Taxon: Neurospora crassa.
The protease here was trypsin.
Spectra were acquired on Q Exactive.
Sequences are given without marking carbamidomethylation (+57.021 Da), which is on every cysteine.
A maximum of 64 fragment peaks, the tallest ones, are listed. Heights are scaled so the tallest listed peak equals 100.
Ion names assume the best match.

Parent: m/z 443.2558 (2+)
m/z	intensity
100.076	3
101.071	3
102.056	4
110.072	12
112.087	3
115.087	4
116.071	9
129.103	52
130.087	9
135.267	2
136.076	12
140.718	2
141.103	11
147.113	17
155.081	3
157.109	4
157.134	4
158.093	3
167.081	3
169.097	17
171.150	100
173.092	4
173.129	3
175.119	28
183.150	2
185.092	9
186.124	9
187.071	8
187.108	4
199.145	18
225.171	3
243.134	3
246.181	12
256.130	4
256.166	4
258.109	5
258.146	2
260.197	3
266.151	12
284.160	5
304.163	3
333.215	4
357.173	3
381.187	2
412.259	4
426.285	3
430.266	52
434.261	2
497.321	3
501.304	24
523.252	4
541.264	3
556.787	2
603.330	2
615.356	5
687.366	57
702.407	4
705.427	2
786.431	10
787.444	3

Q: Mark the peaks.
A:
  147.113 y1
  246.181 y2
  333.215 y3
  430.266 y4
  501.304 y5
  687.366 y7
  786.431 y8
  199.145 b2
  256.166 b3
  129.103 y1-H2O
  130.087 y1-NH3
  412.259 y4-H2O
  171.150 a2
  141.103 internal AP-CO
  167.081 internal PS-H2O
  169.097 internal AP
  185.092 internal PS
  187.071 internal GE
  187.108 internal SV
  256.130 internal APS
  258.109 internal GEA
  266.151 internal PSV-H2O
  284.160 internal PSV
  102.056 imm E

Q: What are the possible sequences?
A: VVGEAPSVK - secure, 99%

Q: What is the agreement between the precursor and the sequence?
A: m/z calculated: 443.2556. Resulting error: +0.4 ppm.

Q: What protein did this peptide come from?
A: Protein arg-6, mitochondrial (arg-6, P54898), residues 805 to 813.